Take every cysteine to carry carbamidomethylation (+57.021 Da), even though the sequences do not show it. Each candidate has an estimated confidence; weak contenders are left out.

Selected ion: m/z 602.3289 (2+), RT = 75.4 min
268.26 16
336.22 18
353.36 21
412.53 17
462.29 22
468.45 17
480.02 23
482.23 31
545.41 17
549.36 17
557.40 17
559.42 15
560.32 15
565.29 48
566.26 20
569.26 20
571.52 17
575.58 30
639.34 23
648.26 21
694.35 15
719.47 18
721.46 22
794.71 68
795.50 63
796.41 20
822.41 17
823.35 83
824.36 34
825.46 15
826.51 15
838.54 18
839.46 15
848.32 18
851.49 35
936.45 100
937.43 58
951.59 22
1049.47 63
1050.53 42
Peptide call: WR[Label:13C(6)15N(4)]PDEEILK[Label:13C(6)15N(2)] (0.99)
Modified residues: a heavy SILAC label on R2 and a heavy SILAC label on K9
Explained intensity: 48%
Bonds covered: 6 of 8
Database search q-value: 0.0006
Organism: Homo sapiens
Measured neutral mass: 1202.643 Da
Interpreted peaks: 268.26 [y2], 336.22 [b2-17], 565.29 [b4], 566.26 [b4 iso1], 639.34 [y5], 694.35 [b5], 823.35 [b6], 824.36 [b6 iso1], 851.49 [y7], 936.45 [b7], 937.43 [b7 iso1], 1049.47 [b8], 1050.53 [b8 iso1]

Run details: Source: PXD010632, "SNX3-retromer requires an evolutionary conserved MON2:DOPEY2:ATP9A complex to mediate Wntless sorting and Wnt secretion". Taxonomy: Homo sapiens. Sample details: strain: RPE-1; material: cell lysate; extract: GFP nanotrap immunoprecipitation; silac channels: GFP (light), GFP-SNX3 (medium), GFP-SNX12 (heavy). The digestion used trypsin. Fragmentation by CID; spectra measured on LTQ Orbitrap Velos. Low-resolution MS/MS; allow 0.5 m/z on fragment masses.